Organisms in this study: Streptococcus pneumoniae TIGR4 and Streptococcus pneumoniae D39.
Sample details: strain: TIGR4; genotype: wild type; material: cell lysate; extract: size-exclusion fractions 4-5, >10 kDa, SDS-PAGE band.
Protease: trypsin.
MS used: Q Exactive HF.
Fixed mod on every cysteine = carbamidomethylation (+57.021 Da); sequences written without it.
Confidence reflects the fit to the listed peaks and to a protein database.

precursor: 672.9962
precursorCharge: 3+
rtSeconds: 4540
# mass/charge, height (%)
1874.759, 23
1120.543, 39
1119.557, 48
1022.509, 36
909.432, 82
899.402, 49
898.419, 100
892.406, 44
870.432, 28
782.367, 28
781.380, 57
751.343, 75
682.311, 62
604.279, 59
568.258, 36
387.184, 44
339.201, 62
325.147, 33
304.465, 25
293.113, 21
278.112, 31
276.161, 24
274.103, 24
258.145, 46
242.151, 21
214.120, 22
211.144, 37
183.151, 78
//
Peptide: KMATGDFFPLQVNYEEK, 0.99
Formula: C92H137N21O28S
Matched intensity: 84%
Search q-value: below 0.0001
Taxon: Streptococcus pneumoniae
Residues the ladder does not order: K1-D6, Y14-E15, E16-K17
Annotated peaks: 898.419 [b8] | 909.432 [y7] | 183.151 [internal-PL-CO] | 751.343 [b7] | 339.201 [internal-PLQ] | 682.311 [y5] | 604.279 [b6] | 781.380 [y6] | 1119.557 [y9] | 258.145 [y2-H2O] | 387.184 [y3-H2O] | 892.406 [y7-NH3] | 211.144 [internal-PL] | 568.258 [y4] | 1022.509 [y8] | 278.112 [internal-NY] | 870.432 [y15-H2O++] | 276.161 [y2] | 274.103 [internal-TGD] | 214.120 [internal-VN] | 242.151 [internal-LQ] | 293.113 [internal-YE]